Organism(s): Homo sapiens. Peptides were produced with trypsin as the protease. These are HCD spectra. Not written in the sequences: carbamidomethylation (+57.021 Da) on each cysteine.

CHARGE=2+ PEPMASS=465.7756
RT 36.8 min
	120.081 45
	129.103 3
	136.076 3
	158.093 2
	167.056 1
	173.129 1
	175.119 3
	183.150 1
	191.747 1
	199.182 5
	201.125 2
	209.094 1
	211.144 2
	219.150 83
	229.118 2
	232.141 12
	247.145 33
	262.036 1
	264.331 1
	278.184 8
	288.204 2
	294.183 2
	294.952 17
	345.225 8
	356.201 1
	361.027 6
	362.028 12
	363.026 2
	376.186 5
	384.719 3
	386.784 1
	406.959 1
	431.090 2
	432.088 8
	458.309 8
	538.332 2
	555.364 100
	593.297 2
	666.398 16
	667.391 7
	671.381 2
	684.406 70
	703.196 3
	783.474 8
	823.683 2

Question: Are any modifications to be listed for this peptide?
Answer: Yes, the peptide has deamidation on Q3.

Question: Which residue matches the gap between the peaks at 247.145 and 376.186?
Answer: Difference 129.041, in line with glutamine (Q) with deamidation (residue mass 129.043).

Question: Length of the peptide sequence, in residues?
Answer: 8 amino acid residues.

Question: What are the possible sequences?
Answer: FVQ[Deamidated]PLLGR
Probability correct: 0.99

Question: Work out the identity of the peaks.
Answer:
120.081 → imm(F)
158.093 → y(1)-NH3
175.119 → y(1)
183.150 → internal PL-CO
201.125 → internal VQ[Deamidated]-CO
211.144 → internal PL
219.150 → a(2)
229.118 → internal VQ[Deamidated]
232.141 → y(2)
247.145 → b(2)
278.184 → y(5)²⁺
345.225 → y(3)
376.186 → b(3)
458.309 → y(4)
538.332 → y(5)-NH3
555.364 → y(5)
684.406 → y(6)
783.474 → y(7)

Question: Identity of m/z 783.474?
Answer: The peak at m/z 783.474 is assigned to y(7), which represents the last 7 residues (VQPLLGR), charge 1+.